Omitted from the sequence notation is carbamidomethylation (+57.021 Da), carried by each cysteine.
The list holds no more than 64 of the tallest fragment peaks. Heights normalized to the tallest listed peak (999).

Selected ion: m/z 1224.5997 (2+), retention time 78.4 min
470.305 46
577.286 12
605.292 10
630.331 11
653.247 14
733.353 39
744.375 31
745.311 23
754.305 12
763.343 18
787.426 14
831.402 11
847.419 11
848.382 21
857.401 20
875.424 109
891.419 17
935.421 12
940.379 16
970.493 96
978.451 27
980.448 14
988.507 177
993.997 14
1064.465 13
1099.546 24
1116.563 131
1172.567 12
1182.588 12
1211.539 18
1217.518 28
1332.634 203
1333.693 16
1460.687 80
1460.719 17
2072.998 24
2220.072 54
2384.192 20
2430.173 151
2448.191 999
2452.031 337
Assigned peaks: 470.305 (y4) | 630.331 (y5) | 744.375 (y7) | 745.311 (b7-17) | 857.401 (b8-18) | 875.424 (b8) | 891.419 (y8) | 970.493 (b9-18) | 978.451 (y9) | 988.507 (b9) | 1099.546 (b10-17) | 1116.563 (b10) | 1332.634 (y13) | 1460.687 (y14) | 2072.998 (y20) | 2220.072 (y21) | 2448.191 (prec)
Peptide call: DLFSNGQLIQPSGLSM[Oxidation]GGCPVVR
ID confidence: 0.90
PTMs: oxidation on M16
Chemical formula: C104H170N30O34S2
Bond coverage: 10 of 22
Order not shown by the fragments: D1-L2, S4-L8, P11-L14, P20-R23

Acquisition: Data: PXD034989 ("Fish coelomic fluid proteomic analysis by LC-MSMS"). Proteins were proteolysed with trypsin. The instrument in this experiment was timsTOF Pro.